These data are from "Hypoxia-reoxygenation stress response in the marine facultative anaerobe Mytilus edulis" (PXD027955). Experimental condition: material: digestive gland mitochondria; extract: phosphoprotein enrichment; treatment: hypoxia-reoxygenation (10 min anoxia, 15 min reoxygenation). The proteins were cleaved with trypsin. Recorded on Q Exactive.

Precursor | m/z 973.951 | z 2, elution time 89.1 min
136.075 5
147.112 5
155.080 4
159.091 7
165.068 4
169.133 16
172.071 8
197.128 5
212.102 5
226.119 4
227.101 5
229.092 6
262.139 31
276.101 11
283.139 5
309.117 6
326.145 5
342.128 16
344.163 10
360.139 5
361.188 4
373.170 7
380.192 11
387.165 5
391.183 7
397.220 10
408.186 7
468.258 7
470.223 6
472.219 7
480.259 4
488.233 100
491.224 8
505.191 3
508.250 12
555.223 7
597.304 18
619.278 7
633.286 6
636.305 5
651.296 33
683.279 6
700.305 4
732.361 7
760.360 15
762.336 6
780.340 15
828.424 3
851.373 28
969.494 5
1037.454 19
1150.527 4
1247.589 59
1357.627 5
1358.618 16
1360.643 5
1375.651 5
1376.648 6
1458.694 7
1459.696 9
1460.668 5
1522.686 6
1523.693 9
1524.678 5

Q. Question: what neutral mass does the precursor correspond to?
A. Result 1945.887 Da; calc: (m/z − 1.00728) × 2.

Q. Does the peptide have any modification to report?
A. Yes. Modification entry: oxidation on M6.

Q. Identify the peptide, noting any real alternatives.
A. NGGPVM[Oxidation]QPLWAEYPEDK (prob. 0.99)

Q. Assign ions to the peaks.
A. Imm-Y at 136.075, y1 at 147.112, int GP at 155.080, Imm-W at 159.091, int PV-CO at 169.133, b2 at 172.071, int PV at 197.128, int GGP at 212.102, int QP at 226.119, int PE at 227.101, b3 at 229.092, y2 at 262.139, int M[Oxidation]Q at 276.101, b4-NH3 at 309.117, b4 at 326.145, int PED at 342.128, int PVM[Oxidation] at 344.163, y3-H2O at 373.170, int WAE at 387.165, y3 at 391.183, int PLW at 397.220, b5-NH3 at 408.186, int PLWA at 468.258, y4-H2O at 470.223, int PVM[Oxidation]Q at 472.219, y4 at 488.233, int YPED at 505.191, b6-CH4SO at 508.250, b6-NH3 at 555.223, int PLWAE at 597.304, y5-H2O at 633.286, b7-CH4SO at 636.305, y5 at 651.296, b7-NH3 at 683.279, b7 at 700.305, int PLWAEY at 760.360, y6 at 780.340, y7 at 851.373, y8 at 1037.454, y9 at 1150.527, y10 at 1247.589, y11-H2O at 1357.627, y11-NH3 at 1358.618, y11 at 1375.651, y11 isotope at 1376.648, y12-CH4SO at 1458.694, y12-CH4SO isotope at 1459.696, y12 at 1522.686, y12 isotope at 1523.693

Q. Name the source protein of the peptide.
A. Glucosidase II subunit alpha (MEDL_10364, A0A8S3QER1), residues 692 to 708.

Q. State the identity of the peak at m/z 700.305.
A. The peak at m/z 700.305 is b7: the first 7 residues (NGGPVMQ), charge 1+.